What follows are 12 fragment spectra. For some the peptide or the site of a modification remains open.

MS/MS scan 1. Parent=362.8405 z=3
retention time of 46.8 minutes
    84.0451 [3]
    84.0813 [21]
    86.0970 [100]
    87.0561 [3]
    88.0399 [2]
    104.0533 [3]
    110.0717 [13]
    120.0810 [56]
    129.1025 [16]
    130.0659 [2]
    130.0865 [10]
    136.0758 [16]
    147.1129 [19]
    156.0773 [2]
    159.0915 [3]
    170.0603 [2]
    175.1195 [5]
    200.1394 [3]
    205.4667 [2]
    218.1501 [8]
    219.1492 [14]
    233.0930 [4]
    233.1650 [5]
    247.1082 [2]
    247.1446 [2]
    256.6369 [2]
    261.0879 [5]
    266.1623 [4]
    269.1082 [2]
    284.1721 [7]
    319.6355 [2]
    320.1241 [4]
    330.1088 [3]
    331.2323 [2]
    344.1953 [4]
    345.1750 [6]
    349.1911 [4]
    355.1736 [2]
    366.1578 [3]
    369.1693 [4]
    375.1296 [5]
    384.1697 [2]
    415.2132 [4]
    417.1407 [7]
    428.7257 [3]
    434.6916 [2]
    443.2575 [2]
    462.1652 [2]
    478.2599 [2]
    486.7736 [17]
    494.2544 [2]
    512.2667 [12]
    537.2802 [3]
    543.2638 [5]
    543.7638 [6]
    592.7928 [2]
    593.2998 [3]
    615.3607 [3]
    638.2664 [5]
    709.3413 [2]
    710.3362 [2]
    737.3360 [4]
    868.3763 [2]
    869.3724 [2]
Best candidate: YKGLMDC[Carbamidomethyl]AK with an M+1 precursor
Estimated probability: 0.70
Lower-ranked matches: another sequence or form 0.30
Fragment ions:
imm. K-NH3 84.0813
imm. L/I 86.0970
imm. D 88.0399
imm. M 104.0533
y1-H2O+ 129.1025
y1-NH3+ 130.0865
imm. Y 136.0758
y1+ 147.1129
y2-H2O+ 200.1394
y2+ 218.1501
y4++ 247.1082
b3+ 349.1911
y6++ 369.1693
b7++ 434.6916
p++ 543.2638
p++ isotope 543.7638
b5+ 593.2998
y6+ 737.3360
b7+ 868.3763
b7+ isotope 869.3724

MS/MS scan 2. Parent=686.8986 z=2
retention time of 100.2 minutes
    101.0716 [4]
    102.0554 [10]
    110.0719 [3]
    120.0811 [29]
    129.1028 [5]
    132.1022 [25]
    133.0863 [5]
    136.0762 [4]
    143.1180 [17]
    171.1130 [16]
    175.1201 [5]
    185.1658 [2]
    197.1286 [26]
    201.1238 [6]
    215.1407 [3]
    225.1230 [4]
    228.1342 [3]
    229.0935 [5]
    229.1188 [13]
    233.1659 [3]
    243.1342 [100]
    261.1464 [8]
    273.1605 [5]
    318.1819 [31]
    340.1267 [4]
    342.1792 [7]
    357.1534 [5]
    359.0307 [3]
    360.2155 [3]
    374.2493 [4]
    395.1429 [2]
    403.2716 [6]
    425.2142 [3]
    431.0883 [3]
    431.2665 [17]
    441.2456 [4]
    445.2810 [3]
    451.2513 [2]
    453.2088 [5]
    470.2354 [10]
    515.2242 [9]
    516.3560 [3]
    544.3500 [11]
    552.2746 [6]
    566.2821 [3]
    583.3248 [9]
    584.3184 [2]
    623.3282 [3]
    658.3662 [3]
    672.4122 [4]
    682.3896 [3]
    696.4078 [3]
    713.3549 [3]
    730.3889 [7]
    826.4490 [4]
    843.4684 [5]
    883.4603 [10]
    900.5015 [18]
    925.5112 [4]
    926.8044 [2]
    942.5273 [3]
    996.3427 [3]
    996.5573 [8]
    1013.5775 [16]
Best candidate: AVFLLQNNLVEL
Estimated probability: 0.99
Error: +4.7 ppm
Cleavages seen: 9 of 11
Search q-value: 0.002
Source protein: WD repeat-containing protein 3 (WDR3, Q9UNX4)
Species: Homo sapiens
Fragment ions:
imm. Q 101.0716
imm. E 102.0554
imm. F 120.0811
y1+ 132.1022
a2+ 143.1180
b2+ 171.1130
internal VE-CO 201.1238
internal NL 228.1342
internal NN 229.0935
internal VE 229.1188
y2-H2O+ 243.1342
y2+ 261.1464
b3+ 318.1819
internal NNL 342.1792
internal QNN 357.1534
y3+ 360.2155
a4+ 403.2716
b4+ 431.2665
internal NNLV 441.2456
internal LQNN 470.2354
a5+ 516.3560
b5+ 544.3500
b6+ 672.4122
b8+ 900.5015
y8+ 942.5273
b9-NH3+ 996.5573
b9+ 1013.5775

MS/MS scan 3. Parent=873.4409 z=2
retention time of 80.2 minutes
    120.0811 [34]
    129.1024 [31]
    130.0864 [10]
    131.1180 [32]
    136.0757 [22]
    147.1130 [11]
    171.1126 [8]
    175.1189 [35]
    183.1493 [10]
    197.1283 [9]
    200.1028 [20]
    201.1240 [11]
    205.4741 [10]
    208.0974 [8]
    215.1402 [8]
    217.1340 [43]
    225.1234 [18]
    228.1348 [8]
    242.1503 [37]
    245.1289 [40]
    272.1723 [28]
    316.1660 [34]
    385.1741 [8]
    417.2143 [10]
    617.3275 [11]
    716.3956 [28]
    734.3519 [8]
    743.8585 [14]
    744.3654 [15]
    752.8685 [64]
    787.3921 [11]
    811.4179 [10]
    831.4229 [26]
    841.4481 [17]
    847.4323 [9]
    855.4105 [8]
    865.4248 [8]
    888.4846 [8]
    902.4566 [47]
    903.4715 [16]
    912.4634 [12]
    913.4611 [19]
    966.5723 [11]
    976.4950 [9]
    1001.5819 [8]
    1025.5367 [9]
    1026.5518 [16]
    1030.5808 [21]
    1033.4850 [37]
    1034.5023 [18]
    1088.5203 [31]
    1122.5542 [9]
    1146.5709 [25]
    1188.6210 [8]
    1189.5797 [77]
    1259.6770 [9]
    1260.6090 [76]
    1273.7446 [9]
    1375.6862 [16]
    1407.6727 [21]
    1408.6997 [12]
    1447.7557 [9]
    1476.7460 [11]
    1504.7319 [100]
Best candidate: LQPFATE[Carbamidomethyl]ADVEEALR
Estimated probability: 0.75
Lower-ranked matches: another sequence or form 0.25
Fragment ions:
imm. F 120.0811
y1+ 175.1189
internal PF-CO 217.1340
b2-NH3+ 225.1234
b2+ 242.1503
internal PF 245.1289
internal PFA 316.1660
internal PFAT 417.2143
y5+ 617.3275
y6+ 716.3956
y13-H2O++ 743.8585
y13-H2O++ isotope 744.3654
y13++ 752.8685
y7+ 831.4229
y8+ 902.4566
y9+ 1088.5203
y10+ 1189.5797
y11+ 1260.6090
y12+ 1407.6727
y13+ 1504.7319

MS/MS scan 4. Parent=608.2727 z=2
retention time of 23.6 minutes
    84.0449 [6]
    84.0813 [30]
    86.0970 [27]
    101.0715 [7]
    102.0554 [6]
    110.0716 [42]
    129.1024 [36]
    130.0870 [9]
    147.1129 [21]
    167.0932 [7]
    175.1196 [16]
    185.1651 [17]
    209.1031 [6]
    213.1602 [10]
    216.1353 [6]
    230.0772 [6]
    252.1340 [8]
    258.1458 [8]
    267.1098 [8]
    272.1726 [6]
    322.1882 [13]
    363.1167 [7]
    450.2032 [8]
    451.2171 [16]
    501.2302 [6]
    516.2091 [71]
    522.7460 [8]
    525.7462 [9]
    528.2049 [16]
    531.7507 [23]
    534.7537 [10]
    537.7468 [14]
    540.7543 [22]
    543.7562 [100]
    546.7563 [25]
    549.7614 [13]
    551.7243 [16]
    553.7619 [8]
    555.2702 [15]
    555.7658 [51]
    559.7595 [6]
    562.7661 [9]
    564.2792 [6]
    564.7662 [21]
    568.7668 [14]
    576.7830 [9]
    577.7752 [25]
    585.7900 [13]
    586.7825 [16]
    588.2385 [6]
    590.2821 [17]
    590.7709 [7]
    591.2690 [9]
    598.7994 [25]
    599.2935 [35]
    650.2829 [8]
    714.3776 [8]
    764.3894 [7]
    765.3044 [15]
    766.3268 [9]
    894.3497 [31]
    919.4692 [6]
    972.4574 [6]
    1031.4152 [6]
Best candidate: LAHEDAEC[Propionamide]EK
Estimated probability: 0.75
Lower-ranked matches: another sequence or form 0.25
Fragment ions:
imm. E-H2O 84.0449
imm. K-NH3 84.0813
imm. L/I 86.0970
imm. E 102.0554
imm. H 110.0716
y1-H2O+ 129.1024
y1-NH3+ 130.0870
y1+ 147.1129
y2-H2O+ 258.1458
b3+ 322.1882
y3+ 450.2032
y8++ 516.2091
y9++ 551.7243
y5+ 650.2829
y6+ 765.3044
b7+ 766.3268
y7+ 894.3497
y8+ 1031.4152

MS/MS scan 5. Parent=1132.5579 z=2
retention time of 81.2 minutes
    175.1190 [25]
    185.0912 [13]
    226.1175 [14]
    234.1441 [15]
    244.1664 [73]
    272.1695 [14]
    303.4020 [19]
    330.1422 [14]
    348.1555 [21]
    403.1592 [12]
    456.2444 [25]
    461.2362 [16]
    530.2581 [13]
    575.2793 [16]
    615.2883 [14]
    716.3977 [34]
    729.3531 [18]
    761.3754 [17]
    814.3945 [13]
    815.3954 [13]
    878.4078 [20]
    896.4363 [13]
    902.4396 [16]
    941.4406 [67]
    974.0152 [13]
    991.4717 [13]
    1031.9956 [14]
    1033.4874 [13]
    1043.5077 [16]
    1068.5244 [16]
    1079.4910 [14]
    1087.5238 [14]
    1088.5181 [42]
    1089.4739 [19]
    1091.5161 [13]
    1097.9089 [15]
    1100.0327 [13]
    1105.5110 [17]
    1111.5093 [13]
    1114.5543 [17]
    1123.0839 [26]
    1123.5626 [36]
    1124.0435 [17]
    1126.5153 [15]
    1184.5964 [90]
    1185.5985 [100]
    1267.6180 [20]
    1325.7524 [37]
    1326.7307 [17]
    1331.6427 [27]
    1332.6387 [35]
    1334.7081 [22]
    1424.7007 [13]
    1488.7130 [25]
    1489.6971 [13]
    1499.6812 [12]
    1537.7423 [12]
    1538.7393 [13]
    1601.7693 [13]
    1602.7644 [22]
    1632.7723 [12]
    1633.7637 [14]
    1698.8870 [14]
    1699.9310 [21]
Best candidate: SLPSYLN[Deamidated]GVM[Oxidation]PPTQSFAPDPK with an M+1 precursor
Estimated probability: 0.60
Lower-ranked matches: SLPSYLNGVM[Oxidation]PPTQ[Deamidated]SFAPDPK with an M+1 precursor 0.20; another sequence or form 0.20
Fragment ions (top candidate):
y2+ 244.1664
internal PSY-H2O 330.1422
internal PSY 348.1555
y4+ 456.2444
internal LPSY 461.2362
b5-H2O+ 530.2581
y7+ 761.3754
b8-H2O+ 815.3954
y19++ 1031.9956
b10+ 1079.4910
y10+ 1087.5238
y20++ 1088.5181
y11+ 1184.5964
y11+ isotope 1185.5985
y12+ 1331.6427
y12+ isotope 1332.6387
y15-CH4SO+ 1538.7393
y15+ 1602.7644

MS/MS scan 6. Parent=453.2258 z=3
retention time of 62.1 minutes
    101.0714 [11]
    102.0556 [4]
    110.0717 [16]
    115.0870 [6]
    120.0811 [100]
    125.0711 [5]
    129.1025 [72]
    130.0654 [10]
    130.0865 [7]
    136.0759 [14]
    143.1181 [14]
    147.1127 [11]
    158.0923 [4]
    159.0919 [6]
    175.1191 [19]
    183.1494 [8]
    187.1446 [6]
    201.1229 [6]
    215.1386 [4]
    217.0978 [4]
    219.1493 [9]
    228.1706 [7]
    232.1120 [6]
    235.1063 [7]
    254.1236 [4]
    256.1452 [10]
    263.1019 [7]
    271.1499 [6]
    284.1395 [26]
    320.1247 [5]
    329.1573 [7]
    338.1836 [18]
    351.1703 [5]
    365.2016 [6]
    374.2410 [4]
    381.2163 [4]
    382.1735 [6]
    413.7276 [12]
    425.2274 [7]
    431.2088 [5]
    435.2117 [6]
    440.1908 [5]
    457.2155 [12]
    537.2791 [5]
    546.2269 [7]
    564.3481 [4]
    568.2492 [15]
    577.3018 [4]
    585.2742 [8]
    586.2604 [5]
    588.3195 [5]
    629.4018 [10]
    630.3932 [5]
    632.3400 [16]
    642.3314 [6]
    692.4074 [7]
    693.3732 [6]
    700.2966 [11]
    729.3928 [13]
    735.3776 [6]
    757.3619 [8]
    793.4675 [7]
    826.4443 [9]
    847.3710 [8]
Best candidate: KVPWFDQQN[Ammonia-loss]GR
Estimated probability: 0.55
Lower-ranked matches: KVPWFDQQ[Ammonia-loss]NGR 0.15; another sequence or form 0.30
Localization is not certain.
Fragment ions (top candidate):
imm. Q 101.0714
imm. F 120.0811
y1-NH3+ 158.0923
imm. W 159.0919
y1+ 175.1191
b2+ 228.1706
y3+ 329.1573
internal PWF 431.2088
y4-NH3+ 440.1908
y4+ 457.2155
y5-NH3+ 568.2492
y5+ 585.2742
y6+ 700.2966
y7+ 847.3710

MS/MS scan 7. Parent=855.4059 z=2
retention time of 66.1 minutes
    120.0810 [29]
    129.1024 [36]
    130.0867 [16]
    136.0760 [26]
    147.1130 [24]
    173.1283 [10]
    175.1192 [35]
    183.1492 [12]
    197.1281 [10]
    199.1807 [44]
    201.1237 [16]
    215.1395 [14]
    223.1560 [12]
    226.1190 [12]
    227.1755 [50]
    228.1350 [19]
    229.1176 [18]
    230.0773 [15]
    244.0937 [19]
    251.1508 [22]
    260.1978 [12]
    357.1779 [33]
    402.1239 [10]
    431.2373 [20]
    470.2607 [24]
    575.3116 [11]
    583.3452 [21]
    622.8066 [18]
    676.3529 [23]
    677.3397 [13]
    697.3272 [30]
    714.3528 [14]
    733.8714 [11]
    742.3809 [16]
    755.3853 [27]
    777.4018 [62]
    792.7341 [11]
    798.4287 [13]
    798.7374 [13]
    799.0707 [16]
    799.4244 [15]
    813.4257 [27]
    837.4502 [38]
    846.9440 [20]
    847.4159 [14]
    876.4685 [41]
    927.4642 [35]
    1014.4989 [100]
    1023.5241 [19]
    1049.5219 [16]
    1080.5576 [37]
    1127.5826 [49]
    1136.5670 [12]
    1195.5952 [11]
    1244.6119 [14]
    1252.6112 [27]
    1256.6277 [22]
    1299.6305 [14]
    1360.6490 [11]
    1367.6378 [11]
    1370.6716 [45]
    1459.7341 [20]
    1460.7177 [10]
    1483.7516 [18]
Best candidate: IDNDGDGFVTTE[Carbamidomethyl]ELK
Estimated probability: 0.35
Lower-ranked matches: IDNDGDGFVTTEE[Carbamidomethyl]LK 0.35; another sequence or form 0.30
Localization is not certain.
Fragment ions (top candidate):
imm. F 120.0810
y1-H2O+ 129.1024
y1-NH3+ 130.0867
y1+ 147.1130
a2+ 201.1237
b2+ 229.1176
internal GDG 230.0773
y2+ 260.1978
internal DNDG 402.1239
y4+ 575.3116
y5+ 676.3529
y6+ 777.4018
y7+ 876.4685
y9+ 1080.5576
y10+ 1195.5952
y11+ 1252.6112
y12+ 1367.6378

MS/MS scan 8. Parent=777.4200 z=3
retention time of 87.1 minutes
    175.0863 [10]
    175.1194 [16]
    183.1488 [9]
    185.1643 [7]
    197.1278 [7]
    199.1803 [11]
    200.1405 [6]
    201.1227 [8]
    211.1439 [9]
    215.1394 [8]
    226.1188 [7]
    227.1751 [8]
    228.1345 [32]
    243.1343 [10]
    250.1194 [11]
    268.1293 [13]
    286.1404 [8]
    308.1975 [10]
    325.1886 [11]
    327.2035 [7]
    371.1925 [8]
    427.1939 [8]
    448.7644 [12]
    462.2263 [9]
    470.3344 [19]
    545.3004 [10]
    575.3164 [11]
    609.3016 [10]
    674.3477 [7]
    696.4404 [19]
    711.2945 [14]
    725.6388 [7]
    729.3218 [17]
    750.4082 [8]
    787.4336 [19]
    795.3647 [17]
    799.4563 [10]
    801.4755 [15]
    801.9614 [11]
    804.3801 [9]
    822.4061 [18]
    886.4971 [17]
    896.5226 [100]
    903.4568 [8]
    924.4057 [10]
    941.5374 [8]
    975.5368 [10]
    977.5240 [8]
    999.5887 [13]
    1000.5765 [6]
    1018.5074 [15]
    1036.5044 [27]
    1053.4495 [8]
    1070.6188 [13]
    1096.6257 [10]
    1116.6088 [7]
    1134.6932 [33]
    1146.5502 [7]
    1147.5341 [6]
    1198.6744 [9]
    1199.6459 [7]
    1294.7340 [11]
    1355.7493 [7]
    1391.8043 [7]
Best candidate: WASEPGTPPLPTSLPSQNPILK
Estimated probability: 0.90
Error: +2.7 ppm
Cleavages seen: 6 of 21
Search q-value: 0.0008
Source protein: Serrate RNA effector molecule homolog (SRRT, Q9BXP5)
Species: Homo sapiens
Fragment ions:
internal PTS-H2O 268.1293
internal PTS 286.1404
internal PPL 308.1975
internal NPI 325.1886
internal PSQN 427.1939
y8++ 448.7644
y4+ 470.3344
b7+ 729.3218
y7+ 799.4563
y15++ 801.4755
y8+ 896.5226
b10-H2O+ 1018.5074
b10+ 1036.5044
y10+ 1096.6257
y12+ 1294.7340

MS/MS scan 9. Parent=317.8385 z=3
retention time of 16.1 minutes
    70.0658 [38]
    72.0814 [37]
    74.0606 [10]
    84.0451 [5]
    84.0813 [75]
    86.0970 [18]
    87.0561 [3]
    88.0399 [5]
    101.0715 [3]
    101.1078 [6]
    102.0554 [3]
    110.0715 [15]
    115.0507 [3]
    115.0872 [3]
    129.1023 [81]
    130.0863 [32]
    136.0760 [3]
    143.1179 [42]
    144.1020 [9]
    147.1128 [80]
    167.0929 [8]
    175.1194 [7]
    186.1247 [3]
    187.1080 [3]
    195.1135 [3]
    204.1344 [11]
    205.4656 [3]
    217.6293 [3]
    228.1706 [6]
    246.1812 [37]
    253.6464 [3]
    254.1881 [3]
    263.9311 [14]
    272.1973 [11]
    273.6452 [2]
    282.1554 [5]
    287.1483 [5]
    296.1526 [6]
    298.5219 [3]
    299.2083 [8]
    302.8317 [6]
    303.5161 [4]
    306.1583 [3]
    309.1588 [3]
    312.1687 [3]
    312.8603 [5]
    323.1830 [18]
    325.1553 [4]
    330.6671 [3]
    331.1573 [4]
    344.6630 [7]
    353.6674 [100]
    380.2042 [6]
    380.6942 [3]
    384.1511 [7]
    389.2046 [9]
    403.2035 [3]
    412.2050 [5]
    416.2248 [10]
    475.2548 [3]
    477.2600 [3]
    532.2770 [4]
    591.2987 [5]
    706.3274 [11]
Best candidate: H[Carbamidomethyl]KPGGGDVK
Estimated probability: 0.35
Lower-ranked matches: [Carbamidomethyl]-HKPGGGDVK 0.25; HK[Carbamidomethyl]PGGGDVK 0.10; another sequence or form 0.30
Localization is not certain.
Fragment ions (top candidate):
imm. P 70.0658
imm. V 72.0814
y1++ 74.0606
imm. K-NH3 84.0813
internal GG-CO 87.0561
imm. D 88.0399
imm. K 101.1078
imm. H 110.0715
internal GG 115.0507
y1-H2O+ 129.1023
y1-NH3+ 130.0863
y1+ 147.1128
a1+ 167.0929
y2-H2O+ 228.1706
y2+ 246.1812
b6-H2O++ 287.1483
b6++ 296.1526
b2-NH3+ 306.1583
p-NH3+++ 312.1687
b2+ 323.1830
b7-H2O++ 344.6630
b7++ 353.6674
internal PGGGD 384.1511
b8++ 403.2035
y5+ 475.2548
b4+ 477.2600
y6+ 532.2770
b6+ 591.2987
b7+ 706.3274

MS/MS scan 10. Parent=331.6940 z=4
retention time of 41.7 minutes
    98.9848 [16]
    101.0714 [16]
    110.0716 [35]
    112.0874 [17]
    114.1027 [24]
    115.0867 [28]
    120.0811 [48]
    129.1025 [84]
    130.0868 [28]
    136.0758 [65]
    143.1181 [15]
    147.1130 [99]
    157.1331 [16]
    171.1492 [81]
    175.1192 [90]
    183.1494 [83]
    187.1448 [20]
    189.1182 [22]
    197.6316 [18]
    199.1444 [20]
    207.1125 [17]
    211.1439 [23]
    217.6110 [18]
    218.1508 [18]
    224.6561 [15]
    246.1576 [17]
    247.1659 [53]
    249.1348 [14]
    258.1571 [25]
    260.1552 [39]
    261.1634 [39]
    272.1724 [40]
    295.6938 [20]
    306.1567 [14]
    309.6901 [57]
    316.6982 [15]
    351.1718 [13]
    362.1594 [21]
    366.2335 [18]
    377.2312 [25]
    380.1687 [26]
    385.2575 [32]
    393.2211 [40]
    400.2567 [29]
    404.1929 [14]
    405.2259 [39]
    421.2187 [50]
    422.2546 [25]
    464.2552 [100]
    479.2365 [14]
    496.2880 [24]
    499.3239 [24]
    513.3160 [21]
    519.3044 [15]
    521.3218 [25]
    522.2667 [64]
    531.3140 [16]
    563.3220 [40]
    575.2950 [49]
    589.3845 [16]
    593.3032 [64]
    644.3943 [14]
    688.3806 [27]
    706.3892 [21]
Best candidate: VVE[Methyl]HNIRIMAK
Estimated probability: 0.80
Lower-ranked matches: VVEHNIR[Methyl]IMAK 0.05; another sequence or form 0.15
Localization is not certain.
Source protein: 26S proteasome non-ATPase regulatory subunit 12 (PSMD12, O00232)
Species: Homo sapiens
Fragment ions (top candidate):
imm. H 110.0716
imm. R-NH3 112.0874
y1-H2O+ 129.1025
y1-NH3+ 130.0868
y1+ 147.1130
a2+ 171.1492
b2+ 199.1444
y2+ 218.1508
y5++ 309.6901
y6++ 366.2335
b10+++ 393.2211
y9++ 563.3220
b5-H2O+ 575.2950
b5+ 593.3032
b6-H2O+ 688.3806
b6+ 706.3892

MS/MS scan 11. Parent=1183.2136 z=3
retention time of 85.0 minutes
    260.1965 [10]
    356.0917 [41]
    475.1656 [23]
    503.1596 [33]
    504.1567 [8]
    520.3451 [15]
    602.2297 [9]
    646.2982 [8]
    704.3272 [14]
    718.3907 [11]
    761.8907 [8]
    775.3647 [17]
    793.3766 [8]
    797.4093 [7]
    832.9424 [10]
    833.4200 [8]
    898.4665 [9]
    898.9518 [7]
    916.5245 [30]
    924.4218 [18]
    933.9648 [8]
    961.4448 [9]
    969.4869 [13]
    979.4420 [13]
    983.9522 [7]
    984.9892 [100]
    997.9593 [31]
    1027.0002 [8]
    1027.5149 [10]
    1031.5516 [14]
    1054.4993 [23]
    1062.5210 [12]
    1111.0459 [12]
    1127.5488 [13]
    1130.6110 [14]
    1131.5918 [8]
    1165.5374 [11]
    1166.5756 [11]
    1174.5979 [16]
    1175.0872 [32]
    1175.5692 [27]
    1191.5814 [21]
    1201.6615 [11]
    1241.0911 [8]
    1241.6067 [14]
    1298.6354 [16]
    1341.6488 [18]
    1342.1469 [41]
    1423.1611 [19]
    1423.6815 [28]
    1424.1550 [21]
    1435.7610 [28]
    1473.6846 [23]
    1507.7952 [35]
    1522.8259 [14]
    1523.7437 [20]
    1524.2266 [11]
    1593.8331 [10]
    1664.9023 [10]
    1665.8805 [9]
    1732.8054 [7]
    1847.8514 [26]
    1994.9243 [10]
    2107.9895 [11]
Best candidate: C[Trioxidation]FGFVTYSNVEEADAAMAASPHAVDGNTVELKR
Estimated probability: 0.85
Lower-ranked matches: another sequence or form 0.15
Error: +4.5 ppm
Cleavages seen: 20 of 32
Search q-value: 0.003
Source protein: Heterogeneous nuclear ribonucleoprotein A0 (HNRNPA0, Q13151)
Species: Homo sapiens
Fragment ions:
b3+ 356.0917
a4+ 475.1656
b4+ 503.1596
b5+ 602.2297
y13++ 718.3907
y14++ 761.8907
y15++ 797.4093
y16++ 832.9424
y17++ 898.4665
y8+ 916.5245
y18++ 933.9648
y19++ 969.4869
y20++ 1027.0002
y9+ 1031.5516
y21++ 1062.5210
y10+ 1130.6110
y23++ 1191.5814
y11+ 1201.6615
y24++ 1241.0911
y26++ 1341.6488
y26++ isotope 1342.1469
y27++ 1423.1611
y13+ 1435.7610
y28++ 1473.6846
y14+ 1522.8259
y15+ 1593.8331
y16+ 1664.9023

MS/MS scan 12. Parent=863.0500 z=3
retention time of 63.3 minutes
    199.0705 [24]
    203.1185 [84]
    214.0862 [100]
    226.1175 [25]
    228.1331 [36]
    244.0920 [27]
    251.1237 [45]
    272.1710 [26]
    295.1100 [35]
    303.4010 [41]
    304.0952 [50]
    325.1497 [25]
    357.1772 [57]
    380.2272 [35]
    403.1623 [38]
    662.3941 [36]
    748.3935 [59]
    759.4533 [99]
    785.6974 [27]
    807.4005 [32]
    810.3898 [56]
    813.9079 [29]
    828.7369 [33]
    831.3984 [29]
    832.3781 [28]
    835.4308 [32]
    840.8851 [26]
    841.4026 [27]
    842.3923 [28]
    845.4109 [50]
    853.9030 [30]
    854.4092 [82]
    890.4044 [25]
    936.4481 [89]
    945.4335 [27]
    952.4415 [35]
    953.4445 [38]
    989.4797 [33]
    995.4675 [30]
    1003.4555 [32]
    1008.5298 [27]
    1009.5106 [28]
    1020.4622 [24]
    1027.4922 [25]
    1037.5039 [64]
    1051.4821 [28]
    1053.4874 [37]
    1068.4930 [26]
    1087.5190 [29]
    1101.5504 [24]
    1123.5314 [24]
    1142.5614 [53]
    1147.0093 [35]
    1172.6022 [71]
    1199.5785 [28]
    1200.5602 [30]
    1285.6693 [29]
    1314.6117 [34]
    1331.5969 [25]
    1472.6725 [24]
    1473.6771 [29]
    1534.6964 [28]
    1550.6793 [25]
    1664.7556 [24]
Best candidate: FM[Oxidation]C[Carbamidomethyl]E[Methyl]VQVEGYNYTGMGNSTNKK
Estimated probability: 0.40
Lower-ranked matches: another sequence or form 0.60
Fragment ions:
b2+ 295.1100
y7+ 748.3935
y15++ 832.3781
y9+ 936.4481
y18++ 995.4675
y10-NH3+ 1020.4622
y10+ 1037.5039
y20++ 1147.0093
y11+ 1200.5602
y12+ 1314.6117
y14+ 1534.6964

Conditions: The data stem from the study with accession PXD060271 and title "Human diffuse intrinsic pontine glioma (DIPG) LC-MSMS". The biological source of the sample is Homo sapiens. The sample was digested using trypsin. MS/MS on Q Exactive HF, fragmentation by HCD.